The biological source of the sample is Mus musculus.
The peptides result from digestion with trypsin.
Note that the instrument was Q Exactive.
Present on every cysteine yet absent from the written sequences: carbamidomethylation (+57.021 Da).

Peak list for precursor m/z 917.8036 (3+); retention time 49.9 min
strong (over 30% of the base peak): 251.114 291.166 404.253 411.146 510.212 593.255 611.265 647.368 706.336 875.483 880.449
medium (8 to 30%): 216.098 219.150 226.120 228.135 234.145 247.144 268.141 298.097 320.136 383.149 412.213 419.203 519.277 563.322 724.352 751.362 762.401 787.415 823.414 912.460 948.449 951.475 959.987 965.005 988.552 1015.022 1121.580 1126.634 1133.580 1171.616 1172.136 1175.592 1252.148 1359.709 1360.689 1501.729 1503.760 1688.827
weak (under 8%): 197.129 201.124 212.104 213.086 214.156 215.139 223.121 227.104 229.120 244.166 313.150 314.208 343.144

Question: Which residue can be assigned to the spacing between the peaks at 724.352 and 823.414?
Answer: It works out to 99.062, which fits valine (V) (residue mass 99.068).

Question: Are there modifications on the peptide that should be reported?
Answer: Yes, it bears acetylation on the N-terminus.

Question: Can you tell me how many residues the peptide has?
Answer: It contains 24 residues.

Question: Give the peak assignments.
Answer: 234.145 (y2 +SK), 291.166 (y3 +G), 404.253 (y4 +I), 519.277 (y5 +D), 647.368 (y6 +K), 762.401 (y7 +D), 875.483 (y8 +I), 988.552 (y9 +L), 563.322 (y10++ +H), 1501.729 (y13 +SCE), 751.362 (y13++), 965.005 (y17++), 1121.580 (y20++ +TLV), 251.114 (b2 +[+42.0106]-AH), 411.146 (b3 +C), 510.212 (b4 +V), 611.265 (b5 +T), 724.352 (b6 +L), 823.414 (b7 +V), 412.213 (b7++), 951.475 (b8 +Q), 593.255 (b5-H2O), 706.336 (b6-H2O), 1133.580 (b10-H2O), 223.121 (a2), 383.149 (a3), 197.129 (TL-H2O internal), 201.124 (VT internal), 215.139 (TL internal), 228.135 (VQ internal), 229.120 (ID internal), 298.097 (HC internal), 314.208 (VTL internal)

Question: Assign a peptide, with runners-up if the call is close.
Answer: [+42.0106]-AHCVTLVQLSVSCEHLIDKDIGSK, 0.99

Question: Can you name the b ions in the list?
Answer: b2, b3, b4, b5, b6, b7 and b8.

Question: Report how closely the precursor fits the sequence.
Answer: Calculation gives m/z 917.7983, hence an error of +5.8 ppm.